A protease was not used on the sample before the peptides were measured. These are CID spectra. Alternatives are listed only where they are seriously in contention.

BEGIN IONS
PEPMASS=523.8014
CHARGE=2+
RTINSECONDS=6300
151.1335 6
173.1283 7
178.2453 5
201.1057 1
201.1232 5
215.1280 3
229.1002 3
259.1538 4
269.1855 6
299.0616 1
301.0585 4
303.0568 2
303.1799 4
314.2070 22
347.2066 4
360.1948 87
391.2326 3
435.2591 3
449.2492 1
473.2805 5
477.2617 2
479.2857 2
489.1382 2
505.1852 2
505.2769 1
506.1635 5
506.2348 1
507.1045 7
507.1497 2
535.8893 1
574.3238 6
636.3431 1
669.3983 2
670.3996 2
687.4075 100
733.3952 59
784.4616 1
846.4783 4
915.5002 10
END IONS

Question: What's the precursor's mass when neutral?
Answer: 1045.588 Da, calculated as (m/z − 1.00728) × 2.

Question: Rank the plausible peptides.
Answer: SLLPYLPML
Reliability: 0.99

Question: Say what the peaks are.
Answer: 173.1283 (a2), 201.1057 (internal PM-CO), 201.1232 (b2), 229.1002 (internal PM), 314.2070 (b3), 360.1948 (y3), 473.2805 (y4), 574.3238 (b5), 636.3431 (y5), 669.3983 (b6-H2O), 687.4075 (b6), 733.3952 (y6), 784.4616 (b7), 846.4783 (y7), 915.5002 (b8)

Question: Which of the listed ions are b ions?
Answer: b2, b3, b5, b6, b7 and b8.

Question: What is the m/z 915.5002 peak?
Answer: m/z: 915.5002 | Ion: b8 | Description: the first 8 residues (SLLPYLPM), charge 1+

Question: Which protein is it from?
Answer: Transformation/transcription domain-associated protein (TRRAP, Q9Y4A5), residues 819 to 827.